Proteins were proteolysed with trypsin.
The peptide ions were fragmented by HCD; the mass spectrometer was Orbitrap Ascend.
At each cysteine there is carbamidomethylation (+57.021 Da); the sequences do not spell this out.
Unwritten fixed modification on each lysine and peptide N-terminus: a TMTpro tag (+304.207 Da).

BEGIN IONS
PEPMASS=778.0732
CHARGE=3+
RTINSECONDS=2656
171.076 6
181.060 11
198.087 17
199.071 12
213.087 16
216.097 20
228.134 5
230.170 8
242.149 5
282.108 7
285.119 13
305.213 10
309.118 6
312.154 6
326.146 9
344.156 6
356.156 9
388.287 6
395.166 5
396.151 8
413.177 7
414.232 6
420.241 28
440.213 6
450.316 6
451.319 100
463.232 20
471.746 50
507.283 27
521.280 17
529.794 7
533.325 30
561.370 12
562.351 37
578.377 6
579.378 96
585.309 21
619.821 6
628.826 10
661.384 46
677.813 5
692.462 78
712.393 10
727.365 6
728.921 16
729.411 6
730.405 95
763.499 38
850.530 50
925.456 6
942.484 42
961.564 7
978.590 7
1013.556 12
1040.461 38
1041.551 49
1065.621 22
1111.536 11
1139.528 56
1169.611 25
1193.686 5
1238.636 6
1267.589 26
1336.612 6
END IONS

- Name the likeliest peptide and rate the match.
  DLQS[+79.9663]PDVQSQSALQK
P(correct): 0.99
Alternatives: none in contention

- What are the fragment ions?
  m/z 198.087: int(QS-18)
m/z 213.087: int(PD)
m/z 216.097: int(QS)
m/z 228.134: int(VQ)
m/z 242.149: int(LQ)
m/z 305.213: tag ion
m/z 312.154: int(PDV)
m/z 326.146: int(QSQ-18)
m/z 344.156: int(QSQ)
m/z 420.241: b1
m/z 440.213: int(PDVQ)
m/z 451.319: y1
m/z 533.325: b2
m/z 561.370: y2-18
m/z 562.351: y2-17
m/z 579.378: y2
m/z 661.384: b3
m/z 692.462: y3
m/z 730.405: b4-98
m/z 763.499: y4
m/z 850.530: y5
m/z 942.484: b6-98
m/z 961.564: y6-17
m/z 978.590: y6
m/z 1040.461: b6
m/z 1041.551: b7-98
m/z 1065.621: y7
m/z 1111.536: a7
m/z 1139.528: b7
m/z 1169.611: b8-98
m/z 1193.686: y8
m/z 1267.589: b8
m/z 1336.612: b9-18

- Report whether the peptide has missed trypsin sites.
  It has none.

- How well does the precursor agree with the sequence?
  Calculation gives m/z 778.0729, hence an error of +0.4 ppm.

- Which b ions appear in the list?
  b1, b2, b3, b6, b7 and b8.

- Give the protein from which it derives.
  Isoform 2 of Colorectal mutant cancer protein (MCC, P23508-2), residues 156 to 170.